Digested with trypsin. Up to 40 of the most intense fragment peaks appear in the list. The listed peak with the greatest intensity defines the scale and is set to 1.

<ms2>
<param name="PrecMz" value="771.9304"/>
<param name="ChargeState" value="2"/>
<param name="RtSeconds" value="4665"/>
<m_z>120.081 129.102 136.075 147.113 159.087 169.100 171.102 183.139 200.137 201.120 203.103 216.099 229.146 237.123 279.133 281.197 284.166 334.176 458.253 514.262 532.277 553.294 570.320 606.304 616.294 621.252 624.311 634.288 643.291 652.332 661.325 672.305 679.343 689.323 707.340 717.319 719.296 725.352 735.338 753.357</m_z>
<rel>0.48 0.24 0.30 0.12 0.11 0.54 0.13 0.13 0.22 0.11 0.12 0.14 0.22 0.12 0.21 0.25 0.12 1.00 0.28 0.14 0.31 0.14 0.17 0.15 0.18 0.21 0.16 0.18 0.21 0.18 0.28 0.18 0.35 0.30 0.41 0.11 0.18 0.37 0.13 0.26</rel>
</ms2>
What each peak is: y2 = 237.12, y3 = 334.18, y5 = 532.28, b2 = 216.10, b6 = 570.32, y5-H2O = 514.26, b6-NH3 = 553.29, F immonium = 120.08
Hits: {"NTIGLAVTAGIPTPAF": "leaning"}
Precursor neutral mass: 1541.846 Da